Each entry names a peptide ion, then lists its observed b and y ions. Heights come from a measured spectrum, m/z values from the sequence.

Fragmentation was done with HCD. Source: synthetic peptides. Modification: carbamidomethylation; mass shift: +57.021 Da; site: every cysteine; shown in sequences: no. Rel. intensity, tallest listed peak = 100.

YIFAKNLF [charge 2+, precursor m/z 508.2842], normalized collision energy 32
166.086 40 y1
261.158 6 y4(2+)
277.155 50 b2
279.170 5 y2
370.211 5 y6(2+)
393.213 5 y3
424.223 7 b3
521.308 46 y4
592.345 35 y5
737.398 10 b6
739.414 100 y6
850.482 5 b7
852.498 8 y7

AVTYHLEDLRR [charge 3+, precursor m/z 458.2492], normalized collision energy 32
171.113 14 b2
175.119 17 y1
222.656 53 y3(2+)
272.160 4 b3
280.169 2 y4(2+)
344.690 1 y5(2+)
401.233 10 y6(2+)
444.304 7 y3
469.762 38 y7(2+)
551.294 27 y8(2+)
559.331 3 y4
572.283 2 b5
601.817 100 y9(2+)
651.352 8 y10(2+)
688.374 3 y5
801.458 3 y6
929.436 1 b8

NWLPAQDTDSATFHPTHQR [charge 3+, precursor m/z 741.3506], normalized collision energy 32
175.119 6 y1
301.130 45 b2
303.178 4 y2
388.202 2 y6(2+)
414.214 42 b3
440.236 4 y3
541.284 3 y4
591.294 3 y10(2+)
638.337 43 y5
648.808 1 y11(2+)
699.331 7 y12(2+)
756.845 5 y13(2+)
775.396 13 y6
820.874 7 y14(2+)
856.393 13 y15(2+)
904.919 100 y16(2+)
922.464 6 y7
961.461 15 y17(2+)
1023.512 7 y8
1094.549 2 y9
1181.581 7 y10
1296.608 2 y11
1397.656 2 y12
1512.683 1 y13

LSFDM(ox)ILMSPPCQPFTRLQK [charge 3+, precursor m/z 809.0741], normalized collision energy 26
147.113 8 y1
201.123 12 b2
445.266 8 y7(2+)
463.219 8 b4
610.254 12 b5
637.837 8 y10(2+)
686.364 100 y11(2+)
723.338 17 b6
729.880 62 y12(2+)
795.400 62 y13(2+)
851.942 75 y14(2+)
889.525 21 y7
908.484 25 y15(2+)
982.002 17 y16(2+)
1039.515 17 y17(2+)
1113.049 8 y18(2+)
1156.565 8 y19(2+)
1274.667 8 y10

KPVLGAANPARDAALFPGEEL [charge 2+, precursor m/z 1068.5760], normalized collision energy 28
226.155 4 b2
325.223 7 b3
390.187 1 y3
438.307 9 b4
447.209 1 y4
495.329 3 b5
544.261 100 y5
566.366 5 b6
631.354 1 b13(2+)
637.403 5 b7
666.873 8 b14(2+)
691.330 28 y6
723.415 20 b15(2+)
751.446 7 b8
796.949 35 b16(2+)
804.414 1 y7
845.475 5 b17(2+)
873.986 3 b18(2+)
938.507 13 b19(2+)
1003.029 12 b20(2+)
1190.664 3 b12
1261.701 2 b13
1332.738 4 b14
1385.706 4 y13
1445.822 7 b15
1499.749 1 y14
1592.891 5 b16

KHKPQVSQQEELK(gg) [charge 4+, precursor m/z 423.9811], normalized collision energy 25
187.624 5 y2(2+)
261.156 100 y1
266.161 9 b2
311.847 8 b8(3+)
354.533 5 b9(3+)
359.722 10 b6(2+)
374.240 59 y2
397.547 3 b10(3+)
403.238 24 b7(2+)
467.267 93 b8(2+)
503.282 7 y3
531.296 92 b9(2+)
595.817 50 b10(2+)
619.367 3 b5
632.325 4 y4
660.339 34 b11(2+)
718.436 5 b6

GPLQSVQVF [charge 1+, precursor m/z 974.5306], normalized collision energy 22
268.166 2 b3
393.213 4 y3
396.224 19 b4
483.256 9 b5
579.314 2 y5
582.325 36 b6
707.372 8 y6
710.383 35 b7
809.452 100 b8